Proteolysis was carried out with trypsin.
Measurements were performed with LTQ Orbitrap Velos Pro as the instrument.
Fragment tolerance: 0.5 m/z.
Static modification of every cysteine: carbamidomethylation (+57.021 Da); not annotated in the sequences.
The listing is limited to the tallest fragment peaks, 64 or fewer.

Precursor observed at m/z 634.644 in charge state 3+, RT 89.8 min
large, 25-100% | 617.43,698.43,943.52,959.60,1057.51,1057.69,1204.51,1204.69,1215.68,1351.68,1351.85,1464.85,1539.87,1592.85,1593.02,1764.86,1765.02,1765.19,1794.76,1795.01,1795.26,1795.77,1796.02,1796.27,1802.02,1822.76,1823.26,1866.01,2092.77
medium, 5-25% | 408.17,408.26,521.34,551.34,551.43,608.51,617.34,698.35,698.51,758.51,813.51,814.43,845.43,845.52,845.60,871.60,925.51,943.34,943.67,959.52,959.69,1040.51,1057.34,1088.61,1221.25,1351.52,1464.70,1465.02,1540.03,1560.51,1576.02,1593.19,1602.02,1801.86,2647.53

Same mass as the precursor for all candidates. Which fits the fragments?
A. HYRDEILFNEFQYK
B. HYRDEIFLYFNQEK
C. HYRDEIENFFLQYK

The answer is HYRDEIENFFLQYK, option C. Matched b and y ion counts: 7 for A, 6 for B and 15 for C.

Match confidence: 99%
Interpreted peaks:
408.17	b_6^2
551.43	y_4
698.43	y_5
814.43	b_6
845.52	y_6
925.51	b_7-H2O
943.52	b_7
959.60	y_7
1057.69	b_8
1088.61	y_8
1204.69	b_9
1351.68	b_10
1464.85	b_11
1593.02	b_12
1602.02	y_12
1765.02	y_13